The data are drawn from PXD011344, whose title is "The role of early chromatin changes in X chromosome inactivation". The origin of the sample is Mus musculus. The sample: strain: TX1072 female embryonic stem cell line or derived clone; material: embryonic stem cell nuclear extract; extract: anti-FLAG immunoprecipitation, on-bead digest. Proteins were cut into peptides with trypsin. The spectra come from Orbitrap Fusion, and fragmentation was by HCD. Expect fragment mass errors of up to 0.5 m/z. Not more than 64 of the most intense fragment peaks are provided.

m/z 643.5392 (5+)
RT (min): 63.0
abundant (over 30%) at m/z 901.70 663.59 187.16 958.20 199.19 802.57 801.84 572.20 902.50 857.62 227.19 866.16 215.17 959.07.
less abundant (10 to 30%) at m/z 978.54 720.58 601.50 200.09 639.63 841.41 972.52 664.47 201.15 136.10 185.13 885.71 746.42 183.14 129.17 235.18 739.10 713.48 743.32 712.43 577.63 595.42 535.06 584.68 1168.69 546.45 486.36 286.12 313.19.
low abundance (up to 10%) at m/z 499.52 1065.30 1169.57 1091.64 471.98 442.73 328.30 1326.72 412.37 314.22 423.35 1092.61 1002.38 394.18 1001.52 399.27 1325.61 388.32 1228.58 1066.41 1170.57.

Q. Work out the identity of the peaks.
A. Imm-Y 136.10; a2 199.19; b2 227.19; y3 399.27; y4 486.36; y9^2 546.45; y15^3 601.50; y11^2 663.59; y6 713.48; y12^2 720.58; y13^2 801.84; y7 841.41; y14^2 866.16; y15^2 901.70; y16^2 958.20; b9 972.52; y8 978.54; y18^2 1065.30; y9 1091.64; y9 13C 1092.61; b11-18 1168.69; b11-18 13C 1169.57; y10 1228.58; y11 1325.61

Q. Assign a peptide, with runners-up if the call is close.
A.
1. LIIGQQCDTITILAQYNPHIHQLNSHSR (confidence 0.99)

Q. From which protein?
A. Disks large homolog 5 (Dlg5, E9Q9R9), residues 1412 to 1439.

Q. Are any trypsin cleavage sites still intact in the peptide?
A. It has none.

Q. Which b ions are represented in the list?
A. b2 and b9.

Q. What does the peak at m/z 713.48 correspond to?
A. m/z 713.48 is assigned as y6, that is, the last 6 residues (LNSHSR), charge 1+.